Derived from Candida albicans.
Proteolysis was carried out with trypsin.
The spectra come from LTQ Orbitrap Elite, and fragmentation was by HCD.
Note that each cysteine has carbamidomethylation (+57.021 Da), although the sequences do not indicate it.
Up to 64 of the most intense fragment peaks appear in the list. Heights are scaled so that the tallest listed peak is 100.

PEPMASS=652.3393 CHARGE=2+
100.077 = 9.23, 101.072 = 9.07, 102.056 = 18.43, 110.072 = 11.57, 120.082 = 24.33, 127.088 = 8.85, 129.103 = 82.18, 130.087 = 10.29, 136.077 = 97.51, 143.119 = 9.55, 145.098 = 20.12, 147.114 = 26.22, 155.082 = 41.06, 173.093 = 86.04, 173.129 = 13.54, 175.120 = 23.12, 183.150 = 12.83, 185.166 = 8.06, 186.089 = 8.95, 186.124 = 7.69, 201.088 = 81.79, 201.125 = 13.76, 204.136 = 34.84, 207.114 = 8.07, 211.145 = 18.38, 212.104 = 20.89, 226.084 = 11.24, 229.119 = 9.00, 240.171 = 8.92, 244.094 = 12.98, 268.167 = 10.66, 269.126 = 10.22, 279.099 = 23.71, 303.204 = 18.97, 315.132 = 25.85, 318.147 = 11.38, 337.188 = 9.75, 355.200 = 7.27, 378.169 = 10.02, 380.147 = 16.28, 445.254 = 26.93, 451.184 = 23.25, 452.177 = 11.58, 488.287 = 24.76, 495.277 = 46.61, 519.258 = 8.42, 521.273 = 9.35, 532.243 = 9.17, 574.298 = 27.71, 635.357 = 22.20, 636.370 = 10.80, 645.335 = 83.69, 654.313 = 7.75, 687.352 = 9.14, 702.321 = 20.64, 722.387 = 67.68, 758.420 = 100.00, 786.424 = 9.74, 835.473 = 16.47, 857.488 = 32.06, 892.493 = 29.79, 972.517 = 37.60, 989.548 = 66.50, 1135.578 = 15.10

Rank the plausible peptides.
AENPGISFGQVGK, probability 99%

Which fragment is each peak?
{"173.09": "a2", "129.10": "y1-18", "201.09": "b2", "722.39": "y7", "989.55": "y10", "495.28": "y10^2+", "972.52": "y10-17", "204.14": "y2", "892.49": "y9", "147.11": "y1", "315.13": "b3", "488.29": "y5", "120.08": "imm F", "635.36": "y6", "303.20": "y3", "102.06": "imm E", "835.47": "y8", "452.18": "b5-17", "268.17": "PGI internal", "130.09": "y1-17", "269.13": "NPG internal", "101.07": "imm Q", "186.12": "y2-18", "355.20": "PGIS internal"}

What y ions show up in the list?
y1, y2, y3, y5, y6, y7, y8, y9 and y10.

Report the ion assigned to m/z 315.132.
m/z 315.132 corresponds to b3, i.e. the first 3 residues (AEN), charge 1+.

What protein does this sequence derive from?
Non-histone chromosomal protein 6 (NHP6, Q9UVL1), residues 39 to 51.